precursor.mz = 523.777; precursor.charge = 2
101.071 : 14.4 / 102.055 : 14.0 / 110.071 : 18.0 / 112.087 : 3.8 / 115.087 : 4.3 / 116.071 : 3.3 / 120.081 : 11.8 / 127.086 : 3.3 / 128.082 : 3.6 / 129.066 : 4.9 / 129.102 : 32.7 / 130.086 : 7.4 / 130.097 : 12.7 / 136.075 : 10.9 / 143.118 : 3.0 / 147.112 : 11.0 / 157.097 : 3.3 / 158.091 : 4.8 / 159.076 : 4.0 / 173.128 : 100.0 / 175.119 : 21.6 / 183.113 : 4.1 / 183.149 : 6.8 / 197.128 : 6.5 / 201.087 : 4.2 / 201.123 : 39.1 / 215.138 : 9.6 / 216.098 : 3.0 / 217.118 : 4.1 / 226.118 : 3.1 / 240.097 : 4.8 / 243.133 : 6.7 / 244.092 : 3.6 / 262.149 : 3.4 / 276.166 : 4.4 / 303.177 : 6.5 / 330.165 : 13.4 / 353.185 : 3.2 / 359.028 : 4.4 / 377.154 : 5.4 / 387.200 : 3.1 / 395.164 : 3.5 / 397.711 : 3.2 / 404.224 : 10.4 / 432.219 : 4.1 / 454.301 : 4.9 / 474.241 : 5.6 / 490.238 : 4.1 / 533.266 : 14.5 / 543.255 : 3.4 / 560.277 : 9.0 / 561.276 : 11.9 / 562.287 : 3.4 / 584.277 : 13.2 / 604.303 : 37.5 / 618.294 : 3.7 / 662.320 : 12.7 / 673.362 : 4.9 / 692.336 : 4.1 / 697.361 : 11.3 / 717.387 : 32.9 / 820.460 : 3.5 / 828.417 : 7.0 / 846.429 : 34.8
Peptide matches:
#1 SLELAEQTR - almost certain
Mods: none | Calculated monoisotopic mass: 1045.5404 Da | Matched intensity: 56% | Bonds covered: 7 of 8 | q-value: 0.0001 | Order not shown by the fragments: S1-L2
Interpreted peaks:
101.071 : 14.4 = Imm-Q / 102.055 : 14.0 = Imm-E / 110.071 : 18.0 = ? / 112.087 : 3.8 = Imm-R-NH3 / 115.087 : 4.3 = ? / 116.071 : 3.3 = ? / 120.081 : 11.8 = ? / 127.086 : 3.3 = ? / 128.082 : 3.6 = ? / 129.066 : 4.9 = ? / 129.102 : 32.7 = ? / 130.086 : 7.4 = ? / 130.097 : 12.7 = ? / 136.075 : 10.9 = ? / 143.118 : 3.0 = ? / 147.112 : 11.0 = ? / 157.097 : 3.3 = ? / 158.091 : 4.8 = y1-NH3 / 159.076 : 4.0 = ? / 173.128 : 100.0 = a2 / 175.119 : 21.6 = y1 / 183.113 : 4.1 = b2-H2O / 183.149 : 6.8 = ? / 197.128 : 6.5 = ? / 201.087 : 4.2 = internal-AE / 201.123 : 39.1 = b2 / 215.138 : 9.6 = internal-LE-CO / 216.098 : 3.0 = ? / 217.118 : 4.1 = ? / 226.118 : 3.1 = ? / 240.097 : 4.8 = ? / 243.133 : 6.7 = internal-LE / 244.092 : 3.6 = ? / 262.149 : 3.4 = ? / 276.166 : 4.4 = y2 / 303.177 : 6.5 = ? / 330.165 : 13.4 = b3 / 353.185 : 3.2 = ? / 359.028 : 4.4 = ? / 377.154 : 5.4 = ? / 387.200 : 3.1 = y3-NH3 / 395.164 : 3.5 = ? / 397.711 : 3.2 = ? / 404.224 : 10.4 = y3 / 432.219 : 4.1 = ? / 454.301 : 4.9 = ? / 474.241 : 5.6 = ? / 490.238 : 4.1 = ? / 533.266 : 14.5 = y4 / 543.255 : 3.4 = ? / 560.277 : 9.0 = ? / 561.276 : 11.9 = ? / 562.287 : 3.4 = ? / 584.277 : 13.2 = ? / 604.303 : 37.5 = y5 / 618.294 : 3.7 = ? / 662.320 : 12.7 = ? / 673.362 : 4.9 = ? / 692.336 : 4.1 = ? / 697.361 : 11.3 = ? / 717.387 : 32.9 = y6 / 820.460 : 3.5 = ? / 828.417 : 7.0 = y7-H2O / 846.429 : 34.8 = y7

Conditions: Biological source: Drosophila melanogaster. Proteolytic enzyme: trypsin. Precursors were fragmented using HCD; instrument: Q Exactive.